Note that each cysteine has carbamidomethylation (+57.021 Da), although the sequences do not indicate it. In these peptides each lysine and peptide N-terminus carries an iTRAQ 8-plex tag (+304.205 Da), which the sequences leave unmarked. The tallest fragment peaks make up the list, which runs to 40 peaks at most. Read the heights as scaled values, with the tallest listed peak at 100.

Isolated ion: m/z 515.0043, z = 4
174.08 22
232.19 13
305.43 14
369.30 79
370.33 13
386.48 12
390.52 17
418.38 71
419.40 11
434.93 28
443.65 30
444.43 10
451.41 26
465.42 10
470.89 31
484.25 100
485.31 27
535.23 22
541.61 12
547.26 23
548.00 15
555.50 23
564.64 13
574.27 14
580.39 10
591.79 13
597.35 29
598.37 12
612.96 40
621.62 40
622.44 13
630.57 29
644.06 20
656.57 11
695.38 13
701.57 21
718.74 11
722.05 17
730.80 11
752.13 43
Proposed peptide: LHTDDELNW(+31.99)LDHGR
Probability: 90%
Modified residues: dioxidation on W9 | Calculated monoisotopic mass: 2055.9917 Da | Precursor error: -1.7 ppm | Backbone bonds with an ion: 11 of 13 | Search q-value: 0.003 | Protein match: Talin 1 (Tln1, G3V852) | Location: 165-178 | Precursor neutral mass: 2055.988 Da | Order not fixed by the main ion series: E6-L7, G13-R14
Identified fragments:
174.08 22 unknown
232.19 13 y2
305.43 14 unknown
369.30 79 y3
370.33 13 y3+i
386.48 12 b4(2+)
390.52 17 unknown
418.38 71 b1
419.40 11 b1+i
434.93 28 unknown
443.65 30 b5(2+)
444.43 10 unknown
451.41 26 unknown
465.42 10 y7(2+)
470.89 31 unknown
484.25 100 y4
485.31 27 y4+i
535.23 22 unknown
541.61 12 unknown
547.26 23 unknown
548.00 15 unknown
555.50 23 b2
564.64 13 unknown
574.27 14 unknown
580.39 10 y5-17
591.79 13 unknown
597.35 29 y5
598.37 12 y5+i
612.96 40 b8-18(2+)
621.62 40 b8(2+)
622.44 13 unknown
630.57 29 unknown
644.06 20 y10(2+)
656.57 11 b3
695.38 13 unknown
701.57 21 y11(2+)
718.74 11 unknown
722.05 17 b9-18(2+)
730.80 11 unknown
752.13 43 y12(2+)

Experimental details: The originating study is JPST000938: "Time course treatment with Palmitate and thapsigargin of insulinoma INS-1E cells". Source organism: Rattus rattus. Recorded for this sample: material: INS-1E insulinoma cells; strain: INS-1E. Proteolysis was carried out with trypsin. Measured on LTQ Orbitrap Velos (CID). Fragment m/z values are accurate only to about 0.5.